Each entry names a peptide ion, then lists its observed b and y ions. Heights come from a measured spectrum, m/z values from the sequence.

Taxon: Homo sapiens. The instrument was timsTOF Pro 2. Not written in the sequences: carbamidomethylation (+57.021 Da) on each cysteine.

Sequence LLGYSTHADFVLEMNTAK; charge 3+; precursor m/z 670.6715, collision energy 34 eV
productMz: 227.18; h: 280; ann: b2
productMz: 319.20; h: 999; ann: y3
productMz: 433.24; h: 292; ann: y4
productMz: 564.28; h: 731; ann: y5
productMz: 659.35; h: 292; ann: b12(2+)
productMz: 688.34; h: 560; ann: y12(2+)
productMz: 693.32; h: 341; ann: y6
productMz: 782.38; h: 402; ann: y14(2+)
productMz: 789.39; h: 317; ann: b14(2+)
productMz: 806.41; h: 463; ann: y7
productMz: 846.41; h: 536; ann: b15(2+)
productMz: 863.91; h: 500; ann: y15(2+)
productMz: 892.42; h: 621; ann: y16(2+)
productMz: 905.48; h: 134; ann: y8
productMz: 948.96; h: 573; ann: y17(2+)
productMz: 1167.57; h: 414; ann: y10
productMz: 1204.60; h: 122; ann: b11

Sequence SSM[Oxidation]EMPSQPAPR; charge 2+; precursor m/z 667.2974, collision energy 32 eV
productMz: 272.17; h: 456; ann: y2
productMz: 322.11; h: 999; ann: b3
productMz: 440.26; h: 141; ann: y4
productMz: 451.15; h: 326; ann: b4
productMz: 568.32; h: 250; ann: y5
productMz: 582.19; h: 109; ann: b5
productMz: 655.35; h: 239; ann: y6
productMz: 752.40; h: 532; ann: y7
productMz: 883.45; h: 489; ann: y8
productMz: 894.33; h: 380; ann: b8
productMz: 1012.49; h: 521; ann: y9
productMz: 1062.42; h: 228; ann: b10

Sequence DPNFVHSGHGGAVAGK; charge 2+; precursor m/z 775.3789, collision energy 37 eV
productMz: 374.24; h: 196; ann: y4
productMz: 474.20; h: 624; ann: b4
productMz: 502.30; h: 375; ann: y6
productMz: 559.32; h: 178; ann: y7
productMz: 573.27; h: 392; ann: b5
productMz: 696.38; h: 999; ann: y8
productMz: 710.33; h: 178; ann: b6
productMz: 753.40; h: 518; ann: y9

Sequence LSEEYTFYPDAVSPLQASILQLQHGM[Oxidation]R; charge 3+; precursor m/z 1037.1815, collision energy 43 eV
productMz: 379.18; h: 999; ann: y3
productMz: 459.21; h: 573; ann: b4
productMz: 516.23; h: 320; ann: y4
productMz: 622.27; h: 133; ann: b5
productMz: 723.32; h: 293; ann: b6
productMz: 757.38; h: 506; ann: y6
productMz: 804.44; h: 346; ann: y14(2+)
productMz: 870.39; h: 146; ann: b7
productMz: 885.44; h: 466; ann: y7
productMz: 1039.05; h: 360; ann: y19(2+)
productMz: 1120.58; h: 306; ann: y20(2+)
productMz: 1194.11; h: 133; ann: y21(2+)

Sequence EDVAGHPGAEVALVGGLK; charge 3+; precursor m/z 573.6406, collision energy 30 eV
productMz: 473.31; h: 919; ann: y5
productMz: 555.83; h: 999; ann: y12(2+)
productMz: 586.39; h: 571; ann: y6
productMz: 609.26; h: 951; ann: b6
productMz: 652.87; h: 380; ann: y14(2+)
productMz: 657.43; h: 809; ann: y7
productMz: 688.39; h: 396; ann: y15(2+)
productMz: 737.92; h: 587; ann: y16(2+)
productMz: 756.50; h: 159; ann: y8

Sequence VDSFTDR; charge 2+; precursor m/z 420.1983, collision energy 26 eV
productMz: 302.13; h: 51; ann: b3
productMz: 391.19; h: 182; ann: y3
productMz: 538.26; h: 119; ann: y4
productMz: 625.29; h: 999; ann: y5
productMz: 740.32; h: 470; ann: y6

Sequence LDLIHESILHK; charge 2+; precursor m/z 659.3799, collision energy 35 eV
productMz: 229.12; h: 201; ann: b2
productMz: 284.17; h: 426; ann: y2
productMz: 342.20; h: 999; ann: b3
productMz: 397.26; h: 163; ann: y3
productMz: 455.29; h: 372; ann: b4
productMz: 510.34; h: 325; ann: y4
productMz: 592.35; h: 534; ann: b5
productMz: 597.37; h: 201; ann: y5
productMz: 721.39; h: 77; ann: b6
productMz: 726.41; h: 635; ann: y6
productMz: 808.42; h: 194; ann: b7
productMz: 863.47; h: 681; ann: y7
productMz: 921.50; h: 178; ann: b8
productMz: 976.56; h: 93; ann: y8
productMz: 1034.59; h: 349; ann: b9
productMz: 1089.64; h: 77; ann: y9
productMz: 1171.65; h: 256; ann: b10
productMz: 1204.67; h: 318; ann: y10

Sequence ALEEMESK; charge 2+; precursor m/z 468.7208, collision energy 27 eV
productMz: 234.14; h: 131; ann: y2
productMz: 314.17; h: 173; ann: b3
productMz: 363.19; h: 150; ann: y3
productMz: 443.21; h: 284; ann: b4
productMz: 494.23; h: 238; ann: y4
productMz: 623.27; h: 434; ann: y5
productMz: 752.31; h: 999; ann: y6
productMz: 865.40; h: 104; ann: y7

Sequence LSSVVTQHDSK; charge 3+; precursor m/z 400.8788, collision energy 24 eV
productMz: 243.62; h: 999; ann: y4(2+)
productMz: 349.17; h: 139; ann: y3
productMz: 387.22; h: 333; ann: b4
productMz: 407.71; h: 791; ann: y7(2+)
productMz: 457.24; h: 652; ann: y8(2+)
productMz: 484.25; h: 611; ann: b9(2+)
productMz: 486.23; h: 694; ann: y4
productMz: 500.76; h: 597; ann: y9(2+)
productMz: 544.27; h: 736; ann: y10(2+)
productMz: 614.29; h: 291; ann: y5
productMz: 715.34; h: 666; ann: y6
productMz: 814.41; h: 458; ann: y7

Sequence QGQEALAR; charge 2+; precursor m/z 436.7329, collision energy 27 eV
productMz: 246.16; h: 365; ann: y2
productMz: 314.15; h: 202; ann: b3
productMz: 359.24; h: 537; ann: y3
productMz: 430.28; h: 999; ann: y4
productMz: 514.23; h: 119; ann: b5
productMz: 559.32; h: 673; ann: y5
productMz: 627.31; h: 163; ann: b6
productMz: 687.38; h: 497; ann: y6
productMz: 744.40; h: 273; ann: y7

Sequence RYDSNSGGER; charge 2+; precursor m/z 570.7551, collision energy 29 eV
productMz: 435.20; h: 999; ann: b3
productMz: 636.27; h: 692; ann: b5
productMz: 706.31; h: 480; ann: y7
productMz: 837.35; h: 192; ann: b8
productMz: 966.39; h: 788; ann: b9
productMz: 984.40; h: 250; ann: y9